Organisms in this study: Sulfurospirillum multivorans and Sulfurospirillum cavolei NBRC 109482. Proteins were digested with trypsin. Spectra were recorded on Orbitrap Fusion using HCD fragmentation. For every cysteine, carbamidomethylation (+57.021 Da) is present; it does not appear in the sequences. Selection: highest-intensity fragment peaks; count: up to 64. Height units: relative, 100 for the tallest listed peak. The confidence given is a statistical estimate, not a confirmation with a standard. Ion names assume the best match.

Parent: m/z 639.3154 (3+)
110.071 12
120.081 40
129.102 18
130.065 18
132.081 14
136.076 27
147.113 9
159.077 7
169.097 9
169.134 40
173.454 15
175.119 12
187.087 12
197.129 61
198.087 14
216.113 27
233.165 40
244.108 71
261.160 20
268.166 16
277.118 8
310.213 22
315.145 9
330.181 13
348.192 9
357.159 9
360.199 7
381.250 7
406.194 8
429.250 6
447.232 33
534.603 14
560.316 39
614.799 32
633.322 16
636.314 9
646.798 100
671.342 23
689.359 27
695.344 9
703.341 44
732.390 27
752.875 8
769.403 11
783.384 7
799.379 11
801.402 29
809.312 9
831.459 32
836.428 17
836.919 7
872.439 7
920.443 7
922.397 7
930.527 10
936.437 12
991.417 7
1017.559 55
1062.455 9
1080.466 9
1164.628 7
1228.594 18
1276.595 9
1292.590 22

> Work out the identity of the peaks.
ion	m/z
y1 +R	175.119
y6	636.314
y7 +Y	799.379
y8 +H	936.437
y11 +PMQ	1292.590
y11(2+)	646.798
y12(2+) +L	703.341
y13(2+) +V	752.875
y14(2+) +P	801.402
y14(3+)	534.603
y15(2+) +A	836.919
b2 +GW	244.108
b3 +A	315.145
y8-CH4SO	872.439
y11-CH4SO	1228.594
y11-CH4SO(2+)	614.799
y12-CH4SO(2+)	671.342
y14-CH4SO(2+)	769.403
a2	216.113
internal APV	268.166
internal PVL	310.213
internal PMQ	357.159
internal APVL	381.250
immonium H	110.071
immonium Y	136.076

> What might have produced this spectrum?
GWAPVLPMQHYSM[Oxidation]GGIR
P(correct): 98%